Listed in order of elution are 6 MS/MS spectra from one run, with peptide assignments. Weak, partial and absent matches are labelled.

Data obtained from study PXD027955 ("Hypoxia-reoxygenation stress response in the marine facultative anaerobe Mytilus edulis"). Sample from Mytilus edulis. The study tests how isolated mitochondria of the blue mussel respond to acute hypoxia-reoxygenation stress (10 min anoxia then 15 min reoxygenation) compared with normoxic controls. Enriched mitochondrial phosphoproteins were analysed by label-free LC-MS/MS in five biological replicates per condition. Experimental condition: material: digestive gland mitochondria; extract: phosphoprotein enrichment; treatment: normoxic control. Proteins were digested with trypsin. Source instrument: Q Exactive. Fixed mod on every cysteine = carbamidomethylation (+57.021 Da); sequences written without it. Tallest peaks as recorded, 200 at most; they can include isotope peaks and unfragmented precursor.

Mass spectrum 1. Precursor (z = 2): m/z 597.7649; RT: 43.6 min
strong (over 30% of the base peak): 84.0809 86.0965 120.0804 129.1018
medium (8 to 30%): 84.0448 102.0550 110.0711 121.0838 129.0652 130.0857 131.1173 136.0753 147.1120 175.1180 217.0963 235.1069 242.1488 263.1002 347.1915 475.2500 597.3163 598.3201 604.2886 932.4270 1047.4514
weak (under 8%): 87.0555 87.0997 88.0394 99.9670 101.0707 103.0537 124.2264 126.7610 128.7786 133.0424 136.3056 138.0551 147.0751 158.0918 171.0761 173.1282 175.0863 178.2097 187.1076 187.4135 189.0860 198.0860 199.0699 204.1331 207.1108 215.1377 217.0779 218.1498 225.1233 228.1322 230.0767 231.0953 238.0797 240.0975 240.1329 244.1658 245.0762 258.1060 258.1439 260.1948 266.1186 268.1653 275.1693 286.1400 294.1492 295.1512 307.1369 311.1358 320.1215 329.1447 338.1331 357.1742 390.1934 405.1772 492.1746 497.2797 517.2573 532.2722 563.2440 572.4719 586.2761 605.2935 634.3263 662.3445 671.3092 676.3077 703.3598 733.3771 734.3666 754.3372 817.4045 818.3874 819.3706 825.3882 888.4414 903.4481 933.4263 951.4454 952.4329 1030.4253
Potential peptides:
#1 FDN[Deamidated]NVEQAEK	55%
#2 FDNN[Deamidated]VEQAEK	40%
Same sequence; the site is what is uncertain.
Source protein: Elongation factor Ts, mitochondrial (MEDL_53439, A0A8S3U5U0); Observed mass: 1193.515 Da
Explained peaks, taking the likeliest candidate: F immonium 120.0804, K-NH3 immonium 84.0809, y1-H2O 129.1018, y1 147.1120, y1-NH3 130.0857, y5 604.2886, E-H2O immonium 84.0448, a2 235.1069, y8 932.4270, E immonium 102.0550, y3 347.1915, b2 263.1002, y4 475.2500, y9 1047.4514, F immonium+i 121.0838, y2-H2O 258.1439, Q immonium 101.0707, y6 703.3598, D immonium 88.0394, y7 817.4045, y5-H2O 586.2761, y5+i 605.2935, y8+i 933.4263, internal N[Deamidated]NV 329.1447, b4 492.1746, N immonium 87.0555, internal VEQ 357.1742

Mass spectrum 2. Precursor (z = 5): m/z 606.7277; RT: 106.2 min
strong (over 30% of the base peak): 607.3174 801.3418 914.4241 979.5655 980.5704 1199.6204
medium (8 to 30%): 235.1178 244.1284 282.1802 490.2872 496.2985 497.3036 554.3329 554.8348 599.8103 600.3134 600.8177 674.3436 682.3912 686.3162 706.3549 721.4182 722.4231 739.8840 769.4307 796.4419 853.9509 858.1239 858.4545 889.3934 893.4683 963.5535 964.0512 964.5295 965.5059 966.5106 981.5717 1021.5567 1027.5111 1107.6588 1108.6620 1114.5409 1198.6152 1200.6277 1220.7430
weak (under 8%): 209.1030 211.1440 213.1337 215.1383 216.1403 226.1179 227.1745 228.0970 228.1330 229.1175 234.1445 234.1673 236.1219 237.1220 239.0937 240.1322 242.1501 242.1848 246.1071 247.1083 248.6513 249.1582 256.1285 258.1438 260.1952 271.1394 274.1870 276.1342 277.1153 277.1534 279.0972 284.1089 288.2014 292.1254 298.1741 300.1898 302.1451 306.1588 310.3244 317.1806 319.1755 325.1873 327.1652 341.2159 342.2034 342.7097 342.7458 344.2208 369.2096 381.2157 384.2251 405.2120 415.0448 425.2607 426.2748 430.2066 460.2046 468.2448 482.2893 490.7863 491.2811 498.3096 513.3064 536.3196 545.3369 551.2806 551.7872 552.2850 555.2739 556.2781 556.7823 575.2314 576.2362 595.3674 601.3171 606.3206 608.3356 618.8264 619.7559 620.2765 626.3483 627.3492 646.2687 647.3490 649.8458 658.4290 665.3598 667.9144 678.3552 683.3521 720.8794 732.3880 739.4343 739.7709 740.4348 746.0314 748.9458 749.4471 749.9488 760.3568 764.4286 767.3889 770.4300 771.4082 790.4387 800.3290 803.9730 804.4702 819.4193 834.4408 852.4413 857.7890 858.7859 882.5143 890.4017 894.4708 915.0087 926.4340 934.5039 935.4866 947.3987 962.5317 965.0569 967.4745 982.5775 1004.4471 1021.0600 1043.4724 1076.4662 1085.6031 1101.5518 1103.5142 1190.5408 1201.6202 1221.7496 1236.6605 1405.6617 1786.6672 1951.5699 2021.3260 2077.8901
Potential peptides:
#1 LTSGVADSEKDPGFQYLIKPISSVAHLR with an M+1 precursor	98%
Calculated monoisotopic mass: 3027.6029 Da; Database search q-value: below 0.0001; Source protein: VPS13A_C (MEDL_35126, A0A8S3ST88); Observed mass: 3028.602 Da (M+1 peak)
Explained peaks: y9 979.5655, y9+i 980.5704, y7 769.4307, y17^2 963.5535, y4 496.2985, y9^2 490.2872, y10 1107.6588, y9+2i 981.5717, y17^2+i 964.0512, y10+i 1108.6620, y23^3+i 858.1239, internal SGV 244.1284, y10^2 554.3329, y4+i 497.3036, y18^2+i 1021.5567, y11 1220.7430, y10^2+i 554.8348, y6 682.3912, y23^3+2i 858.4545, internal PGFQYL 706.3549, b2 215.1383, y13^2 748.9458, y11+i 1221.7496, y3 425.2607, y7+i 770.4300, y8 882.5143, internal PGFQ 430.2066, y9^2+i 490.7863, y18^2 1021.0600, internal DSEK 460.2046, internal SGV-H2O 226.1179, y9-NH3 962.5317, y9+3i 982.5775, y6^3 228.1330, internal TSG-H2O 228.0970, y2 288.2014, y23^3 857.7890, y13^2+i 749.4471, y14-NH3^2 804.4702, y14-H2O^2 803.9730, b11 1103.5142, y13^2+2i 749.9488, internal TSG 246.1071, y4+2i 498.3096, y23^3+3i 858.7859, internal QYL 405.2120, y5 595.3674, internal SVA-H2O 240.1322, b2+i 216.1403, internal PIS 298.1741, y4^2 248.6513, internal SVA 258.1438, y3^2 213.1337

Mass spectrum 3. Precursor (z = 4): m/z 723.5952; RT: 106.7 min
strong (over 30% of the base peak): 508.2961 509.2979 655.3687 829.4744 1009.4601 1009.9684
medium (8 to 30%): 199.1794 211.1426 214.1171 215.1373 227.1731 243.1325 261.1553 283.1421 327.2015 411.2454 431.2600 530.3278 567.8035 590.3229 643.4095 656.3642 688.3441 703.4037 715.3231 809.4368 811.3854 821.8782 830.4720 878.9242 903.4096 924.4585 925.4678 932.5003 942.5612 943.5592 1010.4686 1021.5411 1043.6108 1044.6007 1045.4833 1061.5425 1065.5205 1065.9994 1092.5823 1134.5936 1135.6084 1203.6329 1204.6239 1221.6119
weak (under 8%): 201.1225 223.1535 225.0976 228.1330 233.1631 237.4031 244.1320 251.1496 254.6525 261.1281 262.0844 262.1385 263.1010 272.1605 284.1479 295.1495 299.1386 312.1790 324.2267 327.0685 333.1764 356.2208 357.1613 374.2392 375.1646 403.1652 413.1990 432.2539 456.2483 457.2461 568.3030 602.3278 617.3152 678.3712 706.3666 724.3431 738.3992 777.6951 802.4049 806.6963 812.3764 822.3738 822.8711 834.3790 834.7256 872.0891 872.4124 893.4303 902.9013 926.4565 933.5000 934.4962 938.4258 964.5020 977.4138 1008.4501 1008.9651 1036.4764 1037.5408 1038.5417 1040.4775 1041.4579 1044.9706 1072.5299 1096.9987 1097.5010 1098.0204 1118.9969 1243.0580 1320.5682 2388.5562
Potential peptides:
#1 NVLFSHLDDNERSDIFDAM[Oxidation]FPVHR with an M+1 precursor	99%
Calculated monoisotopic mass: 2889.3504 Da; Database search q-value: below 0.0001; Source protein: PRKAR (MEDL_32287, A0A8S3SAD6); Observed mass: 2890.352 Da (M+1 peak)
Explained peaks: y4 508.2961, b17^2 1009.4601, y4+i 509.2979, b17^2+i 1009.9684, y5 655.3687, b2 214.1171, b3 327.2015, y3 411.2454, y7-CH4SO 809.4368, b14^2 821.8782, b17^2+2i 1010.4686, y17^2 1040.4775, y6-CH4SO 738.3992, b18^2 1044.9706, b14^2+i 822.3738, y18^2 1096.9987, y6 802.4049, y2 312.1790, b14^2+2i 822.8711, y4^2 254.6525, b8 926.4565, y18^2+i 1097.5010, b18-NH3^2 1036.4764, y2-NH3 295.1495, b4-NH3 457.2461

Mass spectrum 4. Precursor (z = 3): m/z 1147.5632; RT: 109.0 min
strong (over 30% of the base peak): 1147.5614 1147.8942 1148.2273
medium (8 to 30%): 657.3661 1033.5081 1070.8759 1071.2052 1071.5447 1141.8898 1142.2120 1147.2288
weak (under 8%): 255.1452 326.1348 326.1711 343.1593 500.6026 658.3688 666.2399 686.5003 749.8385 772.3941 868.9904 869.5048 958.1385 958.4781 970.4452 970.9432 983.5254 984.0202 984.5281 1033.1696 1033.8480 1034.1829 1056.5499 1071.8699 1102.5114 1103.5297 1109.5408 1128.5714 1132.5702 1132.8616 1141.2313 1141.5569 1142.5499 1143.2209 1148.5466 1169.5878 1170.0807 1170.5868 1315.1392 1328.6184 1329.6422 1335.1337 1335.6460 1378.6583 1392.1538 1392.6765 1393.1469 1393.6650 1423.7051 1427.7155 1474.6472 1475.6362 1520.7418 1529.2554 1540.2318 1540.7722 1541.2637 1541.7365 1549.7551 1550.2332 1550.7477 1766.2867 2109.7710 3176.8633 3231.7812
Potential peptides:
#1 NDLPEVVYLTSIRPRPDEQDNTDDVQASPR with an M+1 precursor	60%
#2 other	40%
Observed mass: 3439.668 Da (M+1 peak)
Explained peaks: parent^3+2i 1147.8942, parent^3+i 1147.5614, parent^3+3i 1148.2273, parent^3 1147.2288, y28^3+2i 1071.5447, y28^3+i 1071.2052, y6 657.3661, parent-NH3^3+i 1141.8898, y28^3 1070.8759, b17^2+i 984.0202, b17^2 983.5254, y28^3+3i 1071.8699, y10 1102.5114, y7 772.3941, y13 1474.6472, parent-NH3^3 1141.5569, b27^2 1541.2637, b20^2 1169.5878, b20^2+i 1170.0807, b24^2 1392.1538, b17^2+2i 984.5281, internal DLP 326.1711, y6+i 658.3688, b20^2+2i 1170.5868, b3 343.1593, y17^2+i 970.9432, y23-NH3^2 1328.6184, y27-H2O^2 1540.2318, y25-NH3^2 1427.7155, y27-NH3^2 1540.7722, parent-H2O^3 1141.2313, y17^2 970.4452, y2-NH3 255.1452, b3-NH3 326.1348

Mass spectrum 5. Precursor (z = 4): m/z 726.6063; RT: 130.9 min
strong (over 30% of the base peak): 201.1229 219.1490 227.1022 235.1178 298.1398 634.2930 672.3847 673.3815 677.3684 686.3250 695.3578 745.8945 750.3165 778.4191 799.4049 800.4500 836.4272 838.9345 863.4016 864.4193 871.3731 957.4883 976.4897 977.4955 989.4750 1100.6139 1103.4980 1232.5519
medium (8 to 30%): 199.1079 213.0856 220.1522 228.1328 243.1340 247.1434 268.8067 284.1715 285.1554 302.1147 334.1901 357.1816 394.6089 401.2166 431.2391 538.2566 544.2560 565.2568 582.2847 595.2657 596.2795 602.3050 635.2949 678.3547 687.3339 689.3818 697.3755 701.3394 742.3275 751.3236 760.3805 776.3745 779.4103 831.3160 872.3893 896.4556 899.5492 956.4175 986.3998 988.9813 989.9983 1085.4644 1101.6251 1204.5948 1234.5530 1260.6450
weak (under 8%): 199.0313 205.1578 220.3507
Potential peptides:
#1 FVDPHVTCFEPEALGNLIIGM[Oxidation]DFHK with an M+1 precursor	90%
#2 FVDPHVTCFEPEALGN[Deamidated]LIIGM[Oxidation]DFHK	5%
The extra dalton could be deamidation or an isotope peak.
Calculated monoisotopic mass: 2901.3830 Da; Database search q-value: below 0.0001; Source protein: calcium/calmodulin-dependent protein kinase (MEDL_34569, A0A8S3SJZ9); Observed mass: 2902.396 Da (M+1 peak)
Explained peaks, taking the likeliest candidate: y7 863.4016, y6 750.3165, a2 219.1490, internal PEA 298.1398, y7-CH4SO 799.4049, y6-CH4SO 686.3250, y8+i 977.4955, y8 976.4897, b10 1232.5519, b9 1103.4980, b6 695.3578, y11 1260.6450, y6+i 751.3236, y3 431.2391, y2 284.1715, internal PHVTC 595.2657, internal LGN 285.1554, b8 956.4175, y10^2 602.3050, b5 596.2795, internal PEALGN 582.2847, y12-H2O^2 678.3547, internal PHVTCF 742.3275, b9-H2O 1085.4644, y6-CH4SO+i 687.3339, a2+i 220.1522, b2 247.1434

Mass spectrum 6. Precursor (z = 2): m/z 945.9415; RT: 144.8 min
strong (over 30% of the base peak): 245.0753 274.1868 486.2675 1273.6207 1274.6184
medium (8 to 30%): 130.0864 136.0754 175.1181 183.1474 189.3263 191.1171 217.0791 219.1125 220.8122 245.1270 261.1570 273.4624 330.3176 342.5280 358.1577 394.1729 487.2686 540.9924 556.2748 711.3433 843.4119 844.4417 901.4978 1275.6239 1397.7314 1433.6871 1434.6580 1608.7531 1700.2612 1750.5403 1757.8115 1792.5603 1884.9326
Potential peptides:
#1 DELVCPFWIEDPDVR with an M+1 precursor	99%
Calculated monoisotopic mass: 1888.8666 Da; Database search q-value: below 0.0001; Source protein: chitin synthase (MEDL_55860, A0A8S3UN33); Observed mass: 1889.868 Da (M+1 peak)
Explained peaks: y4 486.2675, y2 274.1868, b2 245.0753, y10 1273.6207, y10+i 1274.6184, y14-NH3 1757.8115, b3 358.1577, y4+i 487.2686, y10+2i 1275.6239, y1 175.1181, y7 843.4119, a2 217.0791, internal PF 245.1270